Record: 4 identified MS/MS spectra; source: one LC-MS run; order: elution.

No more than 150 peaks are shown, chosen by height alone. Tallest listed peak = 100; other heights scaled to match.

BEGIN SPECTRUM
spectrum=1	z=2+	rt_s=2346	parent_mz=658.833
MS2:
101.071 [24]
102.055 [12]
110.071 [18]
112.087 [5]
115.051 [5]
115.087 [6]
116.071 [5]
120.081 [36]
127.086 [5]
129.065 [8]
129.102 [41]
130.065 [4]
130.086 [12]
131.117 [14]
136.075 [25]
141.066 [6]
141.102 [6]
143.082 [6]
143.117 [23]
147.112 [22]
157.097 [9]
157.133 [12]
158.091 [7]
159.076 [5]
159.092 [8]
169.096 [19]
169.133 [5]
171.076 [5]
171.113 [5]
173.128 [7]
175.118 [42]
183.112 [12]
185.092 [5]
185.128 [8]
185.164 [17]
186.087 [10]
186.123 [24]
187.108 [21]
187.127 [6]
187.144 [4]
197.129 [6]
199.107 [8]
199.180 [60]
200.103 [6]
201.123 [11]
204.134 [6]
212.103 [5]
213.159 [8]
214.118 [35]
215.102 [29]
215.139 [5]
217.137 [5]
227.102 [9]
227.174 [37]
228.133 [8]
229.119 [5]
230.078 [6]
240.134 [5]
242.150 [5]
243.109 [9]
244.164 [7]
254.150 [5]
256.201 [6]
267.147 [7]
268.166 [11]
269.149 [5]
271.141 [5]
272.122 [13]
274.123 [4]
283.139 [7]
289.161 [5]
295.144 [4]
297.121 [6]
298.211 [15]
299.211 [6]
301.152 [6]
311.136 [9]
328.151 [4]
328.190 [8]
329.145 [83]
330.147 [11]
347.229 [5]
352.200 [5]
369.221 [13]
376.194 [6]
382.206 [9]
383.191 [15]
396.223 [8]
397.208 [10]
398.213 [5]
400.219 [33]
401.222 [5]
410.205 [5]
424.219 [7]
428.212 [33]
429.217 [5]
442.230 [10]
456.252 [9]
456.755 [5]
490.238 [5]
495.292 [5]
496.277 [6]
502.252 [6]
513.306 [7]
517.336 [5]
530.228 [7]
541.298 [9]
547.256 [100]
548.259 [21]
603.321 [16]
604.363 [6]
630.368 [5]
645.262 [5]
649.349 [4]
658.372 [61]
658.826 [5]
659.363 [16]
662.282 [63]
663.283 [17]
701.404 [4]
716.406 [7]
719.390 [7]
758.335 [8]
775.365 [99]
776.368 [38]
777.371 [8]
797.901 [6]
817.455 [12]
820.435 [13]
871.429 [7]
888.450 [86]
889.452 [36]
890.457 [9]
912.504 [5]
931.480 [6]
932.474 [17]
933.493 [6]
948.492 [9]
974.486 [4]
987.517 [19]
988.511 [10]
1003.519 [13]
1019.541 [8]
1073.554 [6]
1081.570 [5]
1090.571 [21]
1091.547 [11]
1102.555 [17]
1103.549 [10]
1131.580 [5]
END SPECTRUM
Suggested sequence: ANQADTIFSPPR
Match probability: 0.90
Could also be: none in contention
Theoretical neutral mass: 1315.6521 Da | Intensity explained: 13% | Bond coverage: 9 of 11 | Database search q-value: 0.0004 | Measured neutral mass: 1315.651 Da
Peak labels:
imm(Q): 101.071
imm(R-17): 112.087
imm(F): 120.081
a2: 158.091
y1: 175.118
b2: 186.087
b3-17: 297.121
y3-17: 352.200
y3: 369.221
y7-18^2: 400.219
y4: 456.252
y5: 603.321
precursor^2: 658.826
y6: 716.406
y7: 817.455
y8: 932.474
y9: 1003.519
y10: 1131.580

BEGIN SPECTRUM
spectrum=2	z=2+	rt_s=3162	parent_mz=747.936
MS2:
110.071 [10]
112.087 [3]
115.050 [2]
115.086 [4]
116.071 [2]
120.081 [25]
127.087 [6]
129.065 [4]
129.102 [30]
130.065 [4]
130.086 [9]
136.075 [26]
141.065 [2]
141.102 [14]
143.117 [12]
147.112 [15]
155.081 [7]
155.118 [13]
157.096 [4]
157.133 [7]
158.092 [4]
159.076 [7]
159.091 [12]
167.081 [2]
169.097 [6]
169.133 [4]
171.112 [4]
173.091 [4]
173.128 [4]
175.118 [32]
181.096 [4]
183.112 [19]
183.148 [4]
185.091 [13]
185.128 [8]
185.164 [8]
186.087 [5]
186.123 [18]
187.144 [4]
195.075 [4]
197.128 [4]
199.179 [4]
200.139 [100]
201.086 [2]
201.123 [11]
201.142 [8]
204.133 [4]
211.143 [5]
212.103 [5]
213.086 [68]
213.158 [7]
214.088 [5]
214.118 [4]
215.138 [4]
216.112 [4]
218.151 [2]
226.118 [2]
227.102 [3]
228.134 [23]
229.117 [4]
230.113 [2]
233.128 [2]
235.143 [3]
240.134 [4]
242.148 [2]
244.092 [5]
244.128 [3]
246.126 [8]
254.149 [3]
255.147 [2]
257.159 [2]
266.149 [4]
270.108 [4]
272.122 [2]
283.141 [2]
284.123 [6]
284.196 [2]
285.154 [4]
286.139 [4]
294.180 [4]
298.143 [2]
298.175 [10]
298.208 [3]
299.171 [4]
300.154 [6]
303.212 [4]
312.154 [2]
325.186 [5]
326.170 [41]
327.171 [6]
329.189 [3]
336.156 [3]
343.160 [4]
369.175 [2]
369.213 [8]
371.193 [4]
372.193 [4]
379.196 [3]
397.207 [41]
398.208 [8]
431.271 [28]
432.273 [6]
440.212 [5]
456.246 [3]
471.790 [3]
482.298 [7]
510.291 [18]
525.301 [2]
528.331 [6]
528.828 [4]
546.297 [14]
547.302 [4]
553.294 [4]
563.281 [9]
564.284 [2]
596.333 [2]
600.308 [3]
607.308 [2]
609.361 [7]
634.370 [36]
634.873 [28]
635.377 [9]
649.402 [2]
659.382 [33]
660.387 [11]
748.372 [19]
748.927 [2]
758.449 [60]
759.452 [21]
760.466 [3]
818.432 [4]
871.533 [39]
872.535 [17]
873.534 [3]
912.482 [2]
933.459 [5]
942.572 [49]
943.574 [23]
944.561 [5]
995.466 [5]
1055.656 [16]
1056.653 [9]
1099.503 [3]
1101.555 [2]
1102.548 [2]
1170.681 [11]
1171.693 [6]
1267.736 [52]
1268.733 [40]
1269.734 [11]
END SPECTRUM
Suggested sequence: NLPDIAIVIDQKR
Match probability: 0.99
Could also be: none in contention
Theoretical neutral mass: 1493.8566 Da | Intensity explained: 67% | Bond coverage: 11 of 12 | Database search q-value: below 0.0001 | Measured neutral mass: 1493.857 Da
Peak labels:
imm(R-17): 112.087
internal IA-28: 157.133
y1-17: 158.092
y1: 175.118
internal LP-28: 183.148
internal PD-28: 185.091
internal IA: 185.128
internal IV-28: 185.164
a2: 200.139
internal DI-28: 201.123
a2 M+1: 201.142
internal LP: 211.143
internal PD: 213.086
internal IV: 213.158
internal PD M+1: 214.088
b2: 228.134
internal DI: 229.117
internal DQ: 244.092
internal QK: 257.159
internal AIV: 284.196
internal DIA: 300.154
y2: 303.212
b3: 325.186
internal LPD: 326.170
internal LPD M+1: 327.171
internal PDIA: 397.207
internal PDIA M+1: 398.208
y3: 431.271
y3 M+1: 432.273
b4: 440.212
internal VIDQ: 456.246
y8^2: 471.790
internal PDIAI: 510.291
a5: 525.301
y9^2: 528.331
y9^2 M+1: 528.828
y4: 546.297
y4 M+1: 547.302
b5: 553.294
b6-17: 607.308
internal PDIAIV: 609.361
y11^2: 634.370
y11^2 M+1: 634.873
y11^2 M+2: 635.377
y5: 659.382
y5 M+1: 660.387
y6: 758.449
y6 M+1: 759.452
y7: 871.533
y7 M+1: 872.535
y7 M+2: 873.534
y8: 942.572
y8 M+1: 943.574
y9: 1055.656
y9 M+1: 1056.653
y10: 1170.681
y10 M+1: 1171.693
y11: 1267.736
y11 M+1: 1268.733
y11 M+2: 1269.734

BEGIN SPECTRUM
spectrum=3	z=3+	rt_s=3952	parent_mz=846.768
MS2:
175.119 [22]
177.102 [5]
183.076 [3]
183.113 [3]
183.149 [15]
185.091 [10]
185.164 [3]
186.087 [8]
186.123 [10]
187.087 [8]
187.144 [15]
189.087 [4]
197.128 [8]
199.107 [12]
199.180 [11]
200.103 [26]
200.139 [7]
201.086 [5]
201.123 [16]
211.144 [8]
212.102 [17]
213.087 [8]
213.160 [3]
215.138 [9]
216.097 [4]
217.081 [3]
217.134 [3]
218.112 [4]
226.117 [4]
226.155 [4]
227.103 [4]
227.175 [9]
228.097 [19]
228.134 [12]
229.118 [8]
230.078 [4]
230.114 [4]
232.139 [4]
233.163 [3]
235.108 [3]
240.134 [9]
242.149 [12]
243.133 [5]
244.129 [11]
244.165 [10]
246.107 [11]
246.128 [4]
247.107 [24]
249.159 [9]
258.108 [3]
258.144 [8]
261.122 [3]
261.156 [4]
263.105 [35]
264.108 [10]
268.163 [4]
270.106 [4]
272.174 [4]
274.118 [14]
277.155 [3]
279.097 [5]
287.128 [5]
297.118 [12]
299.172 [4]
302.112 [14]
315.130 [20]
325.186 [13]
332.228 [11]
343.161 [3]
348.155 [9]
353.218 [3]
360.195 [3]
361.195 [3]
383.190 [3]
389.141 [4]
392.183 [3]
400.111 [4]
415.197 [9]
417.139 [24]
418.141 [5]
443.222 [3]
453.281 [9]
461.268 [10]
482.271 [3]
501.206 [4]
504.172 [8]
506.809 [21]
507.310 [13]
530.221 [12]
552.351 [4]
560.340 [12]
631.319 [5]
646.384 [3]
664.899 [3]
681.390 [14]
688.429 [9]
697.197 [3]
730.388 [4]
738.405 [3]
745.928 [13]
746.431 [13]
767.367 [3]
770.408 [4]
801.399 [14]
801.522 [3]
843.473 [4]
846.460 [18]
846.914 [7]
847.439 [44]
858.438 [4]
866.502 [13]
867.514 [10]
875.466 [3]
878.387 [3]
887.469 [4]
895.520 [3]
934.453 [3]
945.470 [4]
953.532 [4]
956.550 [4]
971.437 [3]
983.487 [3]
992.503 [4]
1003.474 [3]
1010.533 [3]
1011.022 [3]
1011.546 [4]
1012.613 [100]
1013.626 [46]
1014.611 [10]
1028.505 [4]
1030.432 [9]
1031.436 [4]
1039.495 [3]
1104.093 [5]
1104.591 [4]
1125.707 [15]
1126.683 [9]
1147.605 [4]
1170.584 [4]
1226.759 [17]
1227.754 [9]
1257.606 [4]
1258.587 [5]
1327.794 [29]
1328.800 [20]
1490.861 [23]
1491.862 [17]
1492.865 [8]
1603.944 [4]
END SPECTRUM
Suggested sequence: SGTSWDDWLYTTLPNLKVEGKK
Match probability: 0.99
Could also be: none in contention
Theoretical neutral mass: 2537.2802 Da | Intensity explained: 38% | Bond coverage: 14 of 21 | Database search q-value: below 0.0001 | Measured neutral mass: 2537.282 Da
Peak labels:
a3: 218.112
b3-18: 228.097
b3: 246.107
b4-18: 315.130
internal LPN: 325.186
y3: 332.228
internal DWL: 415.197
internal WDD: 417.139
internal WDD M+1: 418.141
internal PNLK: 453.281
y4: 461.268
b5-18: 501.206
internal SWDD: 504.172
y9^2: 506.809
y9^2 M+1: 507.310
internal DDWL: 530.221
internal PNLKV: 552.351
y5: 560.340
internal PNLKVE: 681.390
y6: 688.429
y13^2: 745.928
y13^2 M+1: 746.431
y7: 801.522
y15^2: 895.520
y17^2: 1010.533
y9: 1012.613
b9-18: 1030.432
b9-18 M+1: 1031.436
b18^2: 1039.495
y10: 1125.707
y11: 1226.759
y11 M+1: 1227.754
y12: 1327.794
y12 M+1: 1328.800
y13: 1490.861
y13 M+1: 1491.862
y13 M+2: 1492.865
y14: 1603.944

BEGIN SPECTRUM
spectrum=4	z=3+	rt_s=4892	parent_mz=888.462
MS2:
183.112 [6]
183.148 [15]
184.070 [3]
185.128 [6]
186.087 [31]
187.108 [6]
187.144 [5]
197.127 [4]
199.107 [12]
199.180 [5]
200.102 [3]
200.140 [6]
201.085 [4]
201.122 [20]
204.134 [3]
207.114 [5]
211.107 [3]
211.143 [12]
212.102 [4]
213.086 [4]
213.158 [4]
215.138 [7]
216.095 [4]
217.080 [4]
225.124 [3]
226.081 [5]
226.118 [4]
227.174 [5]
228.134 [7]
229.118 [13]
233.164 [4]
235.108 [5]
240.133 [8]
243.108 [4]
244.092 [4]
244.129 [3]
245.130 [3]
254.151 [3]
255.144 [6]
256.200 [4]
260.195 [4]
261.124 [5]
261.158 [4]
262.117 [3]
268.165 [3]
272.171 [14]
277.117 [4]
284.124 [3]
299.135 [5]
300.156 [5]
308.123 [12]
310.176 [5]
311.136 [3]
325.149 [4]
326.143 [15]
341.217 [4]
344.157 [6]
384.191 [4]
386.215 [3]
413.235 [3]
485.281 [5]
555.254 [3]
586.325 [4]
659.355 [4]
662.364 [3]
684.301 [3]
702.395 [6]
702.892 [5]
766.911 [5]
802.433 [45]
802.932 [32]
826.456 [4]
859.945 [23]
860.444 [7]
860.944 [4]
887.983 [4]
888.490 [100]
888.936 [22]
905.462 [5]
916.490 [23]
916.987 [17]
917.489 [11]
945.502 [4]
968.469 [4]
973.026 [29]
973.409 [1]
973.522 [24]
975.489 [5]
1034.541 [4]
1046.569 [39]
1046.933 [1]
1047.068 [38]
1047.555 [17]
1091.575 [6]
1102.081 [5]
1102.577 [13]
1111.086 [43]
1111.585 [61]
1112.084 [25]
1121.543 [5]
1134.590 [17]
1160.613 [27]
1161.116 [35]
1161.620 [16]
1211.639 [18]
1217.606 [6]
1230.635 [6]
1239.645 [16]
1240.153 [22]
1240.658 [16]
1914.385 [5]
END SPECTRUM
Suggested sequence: NAGTVEFLIDAELRPYFIEVNPR
Match probability: 0.99
Could also be: none in contention
Theoretical neutral mass: 2662.3755 Da | Intensity explained: 65% | Bond coverage: 15 of 22 | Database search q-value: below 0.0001 | Measured neutral mass: 2662.364 Da
Peak labels:
internal TV-18: 183.112
b2: 186.087
internal LI-28: 199.180
internal AE: 201.085
internal TV: 201.122
internal VE-18: 211.107
internal NP: 212.102
b3-17: 226.081
internal LI: 227.174
internal VE: 229.118
internal FL-28: 233.164
b3: 243.108
y2-17: 255.144
internal PY: 261.124
internal FL: 261.158
y2: 272.171
internal EF: 277.117
internal IDA: 300.156
internal YF: 311.136
b4-18: 326.143
b4: 344.157
y3: 386.215
y4: 485.281
y11^2: 702.395
y11^2 M+1: 702.892
y12^2: 766.911
y13^2: 802.433
y13^2 M+1: 802.932
y14^2: 859.945
y14^2 M+1: 860.444
y14^2 M+2: 860.944
y15^2: 916.490
y15^2 M+1: 916.987
y15^2 M+2: 917.489
b9: 945.502
y16^2: 973.026
y16^2 M+1: 973.522
y17^2: 1046.569
y17^2 M+1: 1047.068
y18-18^2: 1102.081
y18-17^2: 1102.577
y18^2: 1111.086
y18^2 M+1: 1111.585
y18^2 M+2: 1112.084
y9: 1134.590
y19^2: 1160.613
y19^2 M+1: 1161.116
y19^2 M+2: 1161.620
y21-18^2: 1230.635
y21^2: 1239.645
y21^2 M+1: 1240.153
y21^2 M+2: 1240.658

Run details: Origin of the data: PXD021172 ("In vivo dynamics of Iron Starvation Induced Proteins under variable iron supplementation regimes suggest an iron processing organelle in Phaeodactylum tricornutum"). Sample organism: Phaeodactylum tricornutum. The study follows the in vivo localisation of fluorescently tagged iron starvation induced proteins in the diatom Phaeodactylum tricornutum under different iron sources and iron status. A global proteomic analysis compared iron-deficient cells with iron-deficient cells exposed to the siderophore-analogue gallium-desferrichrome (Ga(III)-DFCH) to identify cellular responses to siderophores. The peptides come from proteins digested with trypsin. Mass spectrometer used: Q Exactive Plus.